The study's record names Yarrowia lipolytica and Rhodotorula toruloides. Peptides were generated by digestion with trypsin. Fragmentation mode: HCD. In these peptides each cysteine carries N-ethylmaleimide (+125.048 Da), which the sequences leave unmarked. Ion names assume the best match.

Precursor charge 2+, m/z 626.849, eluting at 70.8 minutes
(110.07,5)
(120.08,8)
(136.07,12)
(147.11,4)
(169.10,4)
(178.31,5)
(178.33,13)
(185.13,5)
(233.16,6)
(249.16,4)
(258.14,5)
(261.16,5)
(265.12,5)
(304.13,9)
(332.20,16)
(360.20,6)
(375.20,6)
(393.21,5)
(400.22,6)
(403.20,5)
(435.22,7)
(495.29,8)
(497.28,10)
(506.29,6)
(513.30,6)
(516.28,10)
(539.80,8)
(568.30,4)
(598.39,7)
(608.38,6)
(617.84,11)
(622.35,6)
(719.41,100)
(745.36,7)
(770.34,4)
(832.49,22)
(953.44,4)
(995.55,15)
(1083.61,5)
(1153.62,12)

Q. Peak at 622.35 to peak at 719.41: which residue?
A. The gap amounts to 97.06; the matching residue is proline (P) at residue mass 97.05.

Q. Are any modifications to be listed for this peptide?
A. No modifications to list.

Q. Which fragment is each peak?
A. {"147.11": "y1", "622.35": "y6", "719.41": "y7", "360.20": "y7²⁺", "832.49": "y8", "995.55": "y9", "1153.62": "y11", "258.14": "b3", "539.80": "y10-H2O²⁺", "568.30": "y11-H2O²⁺", "403.20": "b4-H2O", "516.28": "b5-H2O", "617.84": "prec-H2O²⁺", "265.12": "TY internal", "435.22": "GTYL internal", "120.08": "immonium F", "136.07": "immonium Y"}

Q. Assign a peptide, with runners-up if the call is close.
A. VGTYLPGFASLK
Certainty: very strong, 99%

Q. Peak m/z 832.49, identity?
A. The m/z 832.49 peak is y8, meaning the last 8 residues (LPGFASLK), charge 1+.

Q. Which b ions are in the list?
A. b3.

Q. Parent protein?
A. Uncharacterized protein (Rt10032_c01g0285, A0A511K7F8, Rhodotorula toruloides), residues 150 to 161 (shared; other genes: 2).